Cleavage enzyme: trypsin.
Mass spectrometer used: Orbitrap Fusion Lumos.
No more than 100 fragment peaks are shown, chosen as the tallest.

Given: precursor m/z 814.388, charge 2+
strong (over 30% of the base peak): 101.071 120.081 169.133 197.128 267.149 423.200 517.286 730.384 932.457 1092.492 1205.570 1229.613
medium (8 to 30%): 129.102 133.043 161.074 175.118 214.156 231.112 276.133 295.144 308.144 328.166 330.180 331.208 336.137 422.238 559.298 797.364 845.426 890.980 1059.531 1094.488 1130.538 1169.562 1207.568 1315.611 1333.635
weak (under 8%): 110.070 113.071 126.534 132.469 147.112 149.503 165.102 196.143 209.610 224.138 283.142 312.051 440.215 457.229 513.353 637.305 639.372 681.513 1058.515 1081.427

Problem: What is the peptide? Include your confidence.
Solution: FFQLC(cam)SDNVWGVR
Certainty: very high

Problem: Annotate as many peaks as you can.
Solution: Q immonium at 101.07; F immonium at 120.08; C(cam) immonium at 133.04; y1 at 175.12; a2 at 267.15; int. FQ at 276.13; b2 at 295.14; y3 at 331.21; b3 at 423.20; y4 at 517.29; y7 at 845.43; y8 at 932.46; y9 at 1092.49; y10 at 1205.57; y11-18 at 1315.61; y11 at 1333.64

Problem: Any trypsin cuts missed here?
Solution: The peptide contains none.

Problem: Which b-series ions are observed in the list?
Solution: b2 and b3.

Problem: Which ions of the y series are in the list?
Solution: y1, y3, y4, y7, y8, y9, y10 and y11.